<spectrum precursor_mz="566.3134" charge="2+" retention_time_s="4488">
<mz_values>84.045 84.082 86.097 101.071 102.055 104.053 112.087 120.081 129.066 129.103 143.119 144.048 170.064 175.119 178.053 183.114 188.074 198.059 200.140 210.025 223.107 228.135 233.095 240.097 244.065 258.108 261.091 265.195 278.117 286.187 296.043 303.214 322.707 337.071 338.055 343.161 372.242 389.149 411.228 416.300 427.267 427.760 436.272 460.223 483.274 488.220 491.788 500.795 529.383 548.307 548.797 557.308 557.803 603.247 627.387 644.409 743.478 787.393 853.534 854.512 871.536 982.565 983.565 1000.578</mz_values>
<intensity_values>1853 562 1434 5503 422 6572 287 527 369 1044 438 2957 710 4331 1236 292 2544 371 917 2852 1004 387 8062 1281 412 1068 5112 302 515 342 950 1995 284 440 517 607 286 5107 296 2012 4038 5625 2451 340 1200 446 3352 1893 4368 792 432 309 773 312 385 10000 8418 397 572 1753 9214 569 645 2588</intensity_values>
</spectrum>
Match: MEQVDLIKR, probability 0.99
Share of listed intensity explained: 84% | Backbone bonds with an ion: 8 of 8 | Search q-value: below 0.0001 | Protein match: HTH-type transcriptional regulator MgrA (mgrA, P0C1S0) | Protein positions: 76-84 | Organism: Staphylococcus aureus | Precursor neutral mass: 1130.612 Da | Stretches of unproven order: none
Ion assignments:
- Imm-E-H2O, 84.045
- Imm-K-NH3, 84.082
- Imm-L/I, 86.097
- Imm-Q, 101.071
- Imm-E, 102.055
- Imm-M, 104.053
- Imm-R-NH3, 112.087
- y1, 175.119
- internal QV-CO, 200.140
- internal QV, 228.135
- a2, 233.095
- internal EQ-H2O, 240.097
- internal EQ, 258.108
- b2, 261.091
- y4^2, 265.195
- y2-NH3, 286.187
- y2, 303.214
- y5^2, 322.707
- internal QVD, 343.161
- y6^2, 372.242
- b3, 389.149
- y3, 416.300
- y7-H2O^2, 427.267
- y7-NH3^2, 427.760
- y7^2, 436.272
- a4, 460.223
- b4, 488.220
- y8-H2O^2, 491.788
- y8^2, 500.795
- y4, 529.383
- prec-H2O^2, 557.308
- prec-NH3^2, 557.803
- b5, 603.247
- y5-NH3, 627.387
- y5, 644.409
- y6, 743.478
- y7-H2O, 853.534
- y7-NH3, 854.512
- y7, 871.536
- y8-H2O, 982.565
- y8-H2O 13C, 983.565
- y8, 1000.578

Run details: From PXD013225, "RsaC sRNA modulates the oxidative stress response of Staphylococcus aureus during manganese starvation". Material from Staphylococcus aureus was analysed. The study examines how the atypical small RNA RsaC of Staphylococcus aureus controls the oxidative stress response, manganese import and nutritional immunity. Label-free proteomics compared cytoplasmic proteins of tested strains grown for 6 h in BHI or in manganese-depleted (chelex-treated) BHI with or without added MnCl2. Experimental condition: material: cytoplasmic proteins; method: label-free nanoLC-MS/MS. Enzyme: trypsin.